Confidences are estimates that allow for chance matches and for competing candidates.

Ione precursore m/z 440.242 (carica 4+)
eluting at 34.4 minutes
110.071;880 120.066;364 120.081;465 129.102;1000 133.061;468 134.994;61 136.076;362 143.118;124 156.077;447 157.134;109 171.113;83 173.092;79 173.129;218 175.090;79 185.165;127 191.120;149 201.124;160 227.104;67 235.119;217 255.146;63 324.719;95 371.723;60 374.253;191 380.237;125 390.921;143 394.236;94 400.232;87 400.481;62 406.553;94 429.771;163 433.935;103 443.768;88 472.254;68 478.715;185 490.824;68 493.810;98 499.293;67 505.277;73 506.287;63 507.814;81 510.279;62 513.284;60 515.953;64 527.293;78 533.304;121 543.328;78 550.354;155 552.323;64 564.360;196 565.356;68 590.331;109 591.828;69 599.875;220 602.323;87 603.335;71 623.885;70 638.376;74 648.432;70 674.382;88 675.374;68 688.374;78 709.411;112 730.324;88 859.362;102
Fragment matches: y_1 +N = 133.06, b_2 +HP = 235.12, b_11^2 = 591.83, b_7-H2O^2 = 371.72, immonium H = 110.07
Call: HPGQIVKHGDIKCVLN
Confidence: 0.60
Close rivals: something unlisted, 0.40
Neutral mass: 1756.939 Da

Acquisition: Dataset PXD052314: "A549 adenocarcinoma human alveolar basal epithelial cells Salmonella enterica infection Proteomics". Species listed for the study: Escherichia coli and Homo sapiens. The study asks whether proteasome-derived peptides act as antimicrobial defense peptides and how proteasome composition changes during bacterial infection. A549 lung epithelial cells were infected with Salmonella enterica for 1 or 4 hours in triplicate and analysed by whole-cell shotgun proteomics, peptidomics of proteasome-derived peptides (MAPP) and proteasome pull-down proteomics. Measurement was carried out with no protease digestion. The instrument was Orbitrap Exploris 480, and the fragmentation method was HCD.